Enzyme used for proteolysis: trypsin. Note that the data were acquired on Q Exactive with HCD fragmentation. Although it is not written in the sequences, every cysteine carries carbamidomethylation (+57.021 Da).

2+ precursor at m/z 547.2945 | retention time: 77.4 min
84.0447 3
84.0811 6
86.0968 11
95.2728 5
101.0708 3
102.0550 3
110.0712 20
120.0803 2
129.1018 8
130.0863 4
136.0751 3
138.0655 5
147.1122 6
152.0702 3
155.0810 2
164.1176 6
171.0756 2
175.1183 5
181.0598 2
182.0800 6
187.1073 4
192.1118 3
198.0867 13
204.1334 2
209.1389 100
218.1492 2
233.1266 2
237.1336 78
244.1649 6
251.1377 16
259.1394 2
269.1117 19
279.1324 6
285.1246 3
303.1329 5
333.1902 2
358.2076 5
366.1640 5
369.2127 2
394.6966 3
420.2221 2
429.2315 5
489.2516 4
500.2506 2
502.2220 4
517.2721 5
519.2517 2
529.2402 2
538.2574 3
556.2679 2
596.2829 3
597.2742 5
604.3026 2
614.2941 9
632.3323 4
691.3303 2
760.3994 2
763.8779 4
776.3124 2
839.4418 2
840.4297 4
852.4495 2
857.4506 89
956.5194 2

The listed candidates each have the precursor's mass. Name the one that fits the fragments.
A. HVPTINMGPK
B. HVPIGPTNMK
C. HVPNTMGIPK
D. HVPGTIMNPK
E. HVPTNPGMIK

D.

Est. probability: 0.99
Fragment ions: 147.11 y1, 244.16 y2, 358.21 y3, 489.25 y4, 760.40 y7, 857.45 y8, 429.23 y8 2+, 956.52 y9, 237.13 b2, 129.10 y1-H2O, 130.09 y1-NH3, 839.44 y8-H2O, 840.43 y8-NH3, 420.22 y8-H2O 2+, 209.14 a2, 155.08 internal PG, 369.21 internal PGTI, 500.25 internal PGTIM, 614.29 internal PGTIMN, 84.08 imm(K-NH3), 86.10 imm(L/I), 110.07 imm(H)